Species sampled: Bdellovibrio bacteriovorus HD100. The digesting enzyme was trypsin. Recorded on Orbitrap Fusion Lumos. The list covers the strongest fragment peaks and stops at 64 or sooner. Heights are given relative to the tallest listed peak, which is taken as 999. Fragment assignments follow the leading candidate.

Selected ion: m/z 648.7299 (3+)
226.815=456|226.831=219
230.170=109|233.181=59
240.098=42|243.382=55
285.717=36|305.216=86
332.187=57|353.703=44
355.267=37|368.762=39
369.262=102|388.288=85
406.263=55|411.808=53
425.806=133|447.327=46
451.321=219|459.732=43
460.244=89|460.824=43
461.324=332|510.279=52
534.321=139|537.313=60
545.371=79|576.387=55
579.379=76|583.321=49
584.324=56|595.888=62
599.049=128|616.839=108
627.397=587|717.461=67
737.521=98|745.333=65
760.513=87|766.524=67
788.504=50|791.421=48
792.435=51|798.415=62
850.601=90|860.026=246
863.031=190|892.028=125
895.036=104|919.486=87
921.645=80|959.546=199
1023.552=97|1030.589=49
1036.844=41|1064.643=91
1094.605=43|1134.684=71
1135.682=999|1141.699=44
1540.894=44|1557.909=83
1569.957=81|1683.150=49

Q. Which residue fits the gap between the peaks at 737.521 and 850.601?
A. The two peaks differ by 113.080; this matches leucine or isoleucine (L/I), residue mass 113.084.

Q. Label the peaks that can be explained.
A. cleaved tag at 305.22, b1++ at 369.26, b2++ at 425.81, y1 at 451.32, b3++ at 461.32, b5++ at 545.37, y2 at 579.38, precursor-CH4SO+++ at 627.40, b1 at 737.52, b2 at 850.60, b3 at 921.65, y6-CH4SO at 959.55, y6 at 1023.55, y7-CH4SO at 1030.59, y7 at 1094.61

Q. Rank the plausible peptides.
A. [TMTpro]-K[TMTpro]IAPAEM[Oxidation]QK[TMTpro] 99%

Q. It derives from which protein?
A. Lipoprotein (Bd2032, Q6MLH8), residues 64 to 72.

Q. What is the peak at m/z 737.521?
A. You are looking at b1 at m/z 737.521, which corresponds to the first residue (K), charge 1+.

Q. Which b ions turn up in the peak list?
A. b1, b2, b3 and b5.

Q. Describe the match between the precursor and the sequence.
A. The m/z should be 648.7305 in theory, so the error is -0.9 ppm.